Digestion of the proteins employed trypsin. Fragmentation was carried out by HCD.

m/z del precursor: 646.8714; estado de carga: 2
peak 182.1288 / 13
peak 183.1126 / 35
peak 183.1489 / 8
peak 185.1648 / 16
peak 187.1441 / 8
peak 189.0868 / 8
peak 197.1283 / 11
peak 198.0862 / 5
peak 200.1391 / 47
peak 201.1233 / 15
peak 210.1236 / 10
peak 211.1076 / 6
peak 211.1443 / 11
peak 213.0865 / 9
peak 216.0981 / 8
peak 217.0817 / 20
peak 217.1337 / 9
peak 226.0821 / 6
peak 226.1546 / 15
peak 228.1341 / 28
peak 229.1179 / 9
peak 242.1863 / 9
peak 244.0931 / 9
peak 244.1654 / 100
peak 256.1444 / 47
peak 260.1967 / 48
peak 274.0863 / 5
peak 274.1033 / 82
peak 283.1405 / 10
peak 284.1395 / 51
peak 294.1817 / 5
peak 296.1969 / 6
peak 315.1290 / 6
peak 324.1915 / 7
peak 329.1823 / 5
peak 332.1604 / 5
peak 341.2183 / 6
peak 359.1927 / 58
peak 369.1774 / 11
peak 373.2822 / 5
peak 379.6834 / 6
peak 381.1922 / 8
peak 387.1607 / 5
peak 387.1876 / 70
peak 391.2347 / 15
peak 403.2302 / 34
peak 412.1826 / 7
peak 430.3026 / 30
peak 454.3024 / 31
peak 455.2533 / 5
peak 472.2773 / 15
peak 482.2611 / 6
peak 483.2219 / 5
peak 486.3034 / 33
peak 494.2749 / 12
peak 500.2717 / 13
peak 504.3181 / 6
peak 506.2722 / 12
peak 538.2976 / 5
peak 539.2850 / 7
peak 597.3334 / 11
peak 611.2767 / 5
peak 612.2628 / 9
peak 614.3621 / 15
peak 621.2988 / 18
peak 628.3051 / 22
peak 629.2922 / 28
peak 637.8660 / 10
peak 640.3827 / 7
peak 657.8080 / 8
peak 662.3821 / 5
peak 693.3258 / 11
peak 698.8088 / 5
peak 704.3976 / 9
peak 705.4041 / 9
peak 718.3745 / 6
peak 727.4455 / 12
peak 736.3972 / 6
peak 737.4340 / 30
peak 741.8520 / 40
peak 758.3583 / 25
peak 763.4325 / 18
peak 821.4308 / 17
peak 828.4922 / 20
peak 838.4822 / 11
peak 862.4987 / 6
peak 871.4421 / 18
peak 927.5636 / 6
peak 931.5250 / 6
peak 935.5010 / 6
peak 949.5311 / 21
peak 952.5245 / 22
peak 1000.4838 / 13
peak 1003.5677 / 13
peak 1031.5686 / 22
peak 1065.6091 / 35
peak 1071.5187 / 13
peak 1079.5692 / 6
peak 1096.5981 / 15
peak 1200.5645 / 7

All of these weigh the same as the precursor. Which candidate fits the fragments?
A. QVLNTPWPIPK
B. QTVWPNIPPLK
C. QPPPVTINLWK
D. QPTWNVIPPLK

A. b and y ions matched in the spectrum: 9 for A, 4 for B, 0 for C and 2 for D.

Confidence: 99%
Peak assignments: a2 200.1391, b2-18 210.1236, b2-17 211.1076, y2-18 226.1546, b2 228.1341, y2 244.1654, b3-17 324.1915, int(LNT) 329.1823, b3 341.2183, int(PWP) 381.1922, y4 454.3024, int(PWPI) 494.2749, b5-18 538.2976, b5-17 539.2850, parent-18^2 637.8660, y5 640.3827, y6 737.4340, b7-18 821.4308, y7 838.4822, y8-17 935.5010, y8 952.5245, b9-18 1031.5686, y9 1065.6091
Further peaks fit a co-eluting peptide: LVM[Oxidation]NIAELPFK/2 at m/z 645.86, with y2 294.1817, y3 391.2347, y4 504.3181, y6 704.3976, y8 931.5250